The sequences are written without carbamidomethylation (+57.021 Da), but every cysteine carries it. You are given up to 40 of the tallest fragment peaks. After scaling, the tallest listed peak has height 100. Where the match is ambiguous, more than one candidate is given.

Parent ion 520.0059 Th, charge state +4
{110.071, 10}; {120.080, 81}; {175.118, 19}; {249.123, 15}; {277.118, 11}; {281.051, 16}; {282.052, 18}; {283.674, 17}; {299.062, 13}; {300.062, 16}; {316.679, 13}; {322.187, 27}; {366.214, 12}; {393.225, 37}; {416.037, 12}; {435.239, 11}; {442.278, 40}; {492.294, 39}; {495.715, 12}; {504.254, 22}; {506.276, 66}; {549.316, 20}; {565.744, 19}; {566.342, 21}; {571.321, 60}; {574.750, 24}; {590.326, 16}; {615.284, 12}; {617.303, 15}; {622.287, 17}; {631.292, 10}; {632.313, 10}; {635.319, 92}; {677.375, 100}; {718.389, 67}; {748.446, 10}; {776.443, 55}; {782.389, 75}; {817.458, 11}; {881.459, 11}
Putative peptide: WHDPW(diox)VHASLLAQNNTR (20%); alternatively W(diox)HDPWVHASLLAQNNTR (20%); alternatively anything else (60%)
Fragment ions (best match):
{110.071, 10} [immonium H]; {120.080, 81} [n/a]; {175.118, 19} [y1]; {249.123, 15} [n/a]; {277.118, 11} [n/a]; {281.051, 16} [n/a]; {282.052, 18} [n/a]; {283.674, 17} [n/a]; {299.062, 13} [n/a]; {300.062, 16} [n/a]; {316.679, 13} [n/a]; {322.187, 27} [n/a]; {366.214, 12} [n/a]; {393.225, 37} [n/a]; {416.037, 12} [n/a]; {435.239, 11} [n/a]; {442.278, 40} [n/a]; {492.294, 39} [n/a]; {495.715, 12} [b7(2+)]; {504.254, 22} [y4]; {506.276, 66} [n/a]; {549.316, 20} [n/a]; {565.744, 19} [b9-H2O(2+)]; {566.342, 21} [n/a]; {571.321, 60} [n/a]; {574.750, 24} [b9(2+)]; {590.326, 16} [n/a]; {615.284, 12} [y5-NH3]; {617.303, 15} [n/a]; {622.287, 17} [b10-H2O(2+)]; {631.292, 10} [b10(2+)]; {632.313, 10} [y5]; {635.319, 92} [n/a]; {677.375, 100} [n/a]; {718.389, 67} [n/a]; {748.446, 10} [n/a]; {776.443, 55} [n/a]; {782.389, 75} [n/a]; {817.458, 11} [n/a]; {881.459, 11} [n/a]

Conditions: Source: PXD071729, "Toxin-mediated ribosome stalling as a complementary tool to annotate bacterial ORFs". The sample was prepared from Mycobacterium tuberculosis H37Rv. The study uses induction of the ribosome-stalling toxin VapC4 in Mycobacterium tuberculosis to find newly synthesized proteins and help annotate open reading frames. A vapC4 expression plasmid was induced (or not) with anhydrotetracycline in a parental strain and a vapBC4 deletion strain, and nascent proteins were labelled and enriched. The peptides result from digestion with trypsin. Spectra from Orbitrap Eclipse.